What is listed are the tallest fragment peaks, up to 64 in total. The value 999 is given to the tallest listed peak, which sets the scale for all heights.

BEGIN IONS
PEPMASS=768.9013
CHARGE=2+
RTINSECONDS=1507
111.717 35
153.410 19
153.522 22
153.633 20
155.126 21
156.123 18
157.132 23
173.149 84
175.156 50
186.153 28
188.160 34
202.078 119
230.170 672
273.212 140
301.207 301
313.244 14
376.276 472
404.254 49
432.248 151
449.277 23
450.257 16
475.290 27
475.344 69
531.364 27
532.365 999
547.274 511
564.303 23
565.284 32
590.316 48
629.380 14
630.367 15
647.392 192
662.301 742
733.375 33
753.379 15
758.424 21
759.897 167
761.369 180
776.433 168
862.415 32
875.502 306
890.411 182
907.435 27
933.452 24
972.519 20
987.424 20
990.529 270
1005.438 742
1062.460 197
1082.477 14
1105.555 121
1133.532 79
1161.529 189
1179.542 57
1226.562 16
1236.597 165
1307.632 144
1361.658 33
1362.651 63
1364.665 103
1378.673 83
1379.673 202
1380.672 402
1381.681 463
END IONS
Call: [+229.1629]-AMDDVEDGVK[+229.1629]
Estimated confidence: 99%
Could also be: nothing close
Modifications: a TMT 6/10/11-plex tag on the N-terminus and a TMT 6/10/11-plex tag on K10 | Chemical formula: C59[13C]8H111N13[15N]2O23S | Theoretical neutral mass: 1535.7907 Da | Error: -1.7 ppm | Backbone bonds with an ion: 9 of 9 | Neutral mass: 1535.788 Da | Order not shown by the fragments: none
Fragment ions: y3 at 532.37, b7 at 1005.44, b4 at 662.30, tag ion at 230.17, b3 at 547.27, y1 at 376.28, y6 at 875.50, b1 at 301.21, y7 at 990.53, b8 at 1062.46, y4 at 647.39, b9 at 1161.53, b6 at 890.41, b5 at 761.37, y5 at 776.43, precursor-H2O^2+ at 759.90, y9 at 1236.60, b2 at 432.25, a1 at 273.21, y8 at 1105.56, a9 at 1133.53, y2 at 475.34, a2 at 404.25, a5 at 733.38, a6 at 862.42, y5-H2O at 758.42, y7-H2O at 972.52, b7-H2O at 987.42, y4-NH3 at 630.37, y4-H2O at 629.38

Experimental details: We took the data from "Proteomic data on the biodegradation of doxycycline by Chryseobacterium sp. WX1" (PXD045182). The sample originates from Chryseobacterium sp. P567. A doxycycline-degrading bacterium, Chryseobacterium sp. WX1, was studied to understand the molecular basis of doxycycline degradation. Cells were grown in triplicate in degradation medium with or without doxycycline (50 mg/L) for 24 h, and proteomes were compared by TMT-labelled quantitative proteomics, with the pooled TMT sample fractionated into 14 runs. The sample was digested using trypsin. These are HCD spectra acquired on Orbitrap Exploris 480.